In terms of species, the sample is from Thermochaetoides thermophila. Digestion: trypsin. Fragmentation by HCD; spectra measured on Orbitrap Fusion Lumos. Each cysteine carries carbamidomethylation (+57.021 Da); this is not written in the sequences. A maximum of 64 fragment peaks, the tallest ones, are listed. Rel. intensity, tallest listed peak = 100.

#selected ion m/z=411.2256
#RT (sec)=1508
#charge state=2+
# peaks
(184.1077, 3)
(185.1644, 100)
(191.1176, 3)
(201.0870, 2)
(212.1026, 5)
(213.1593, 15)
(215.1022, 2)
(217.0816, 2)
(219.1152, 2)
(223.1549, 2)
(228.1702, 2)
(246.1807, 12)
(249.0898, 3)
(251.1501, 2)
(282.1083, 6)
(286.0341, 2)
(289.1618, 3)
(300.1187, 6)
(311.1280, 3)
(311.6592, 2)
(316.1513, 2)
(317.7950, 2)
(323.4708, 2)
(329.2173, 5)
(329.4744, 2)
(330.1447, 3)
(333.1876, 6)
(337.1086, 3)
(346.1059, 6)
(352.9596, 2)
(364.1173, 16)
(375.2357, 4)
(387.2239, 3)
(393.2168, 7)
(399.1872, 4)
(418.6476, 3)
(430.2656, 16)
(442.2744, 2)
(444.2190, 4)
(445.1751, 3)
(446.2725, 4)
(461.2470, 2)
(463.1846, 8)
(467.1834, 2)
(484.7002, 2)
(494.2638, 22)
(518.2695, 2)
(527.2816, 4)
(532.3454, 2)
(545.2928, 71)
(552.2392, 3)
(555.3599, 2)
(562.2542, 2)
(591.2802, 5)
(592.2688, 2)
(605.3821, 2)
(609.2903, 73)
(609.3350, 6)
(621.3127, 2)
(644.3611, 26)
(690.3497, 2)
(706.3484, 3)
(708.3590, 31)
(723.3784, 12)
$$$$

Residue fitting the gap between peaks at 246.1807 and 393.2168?
The gap amounts to 147.0361; the matching residue is methionine (M) with oxidation at residue mass 147.0354.

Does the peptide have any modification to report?
Yep: oxidation on M5.

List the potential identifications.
{"LVDTM(+15.99)VK": "99%"}

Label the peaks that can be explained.
  185.1644 a2
  213.1593 b2
  215.1022 internal-VD
  217.0816 internal-DT
  228.1702 y2-18
  246.1807 y2
  249.0898 internal-TM(+15.99)
  316.1513 internal-VDT
  329.2173 y3-64
  346.1059 internal-DTM(+15.99)-18
  364.1173 internal-DTM(+15.99)
  393.2168 y3
  430.2656 y4-64
  463.1846 internal-VDTM(+15.99)
  494.2638 y4
  545.2928 y5-64
  591.2802 y5-18
  592.2688 y5-17
  609.2903 y5
  644.3611 y6-64
  690.3497 y6-18
  708.3590 y6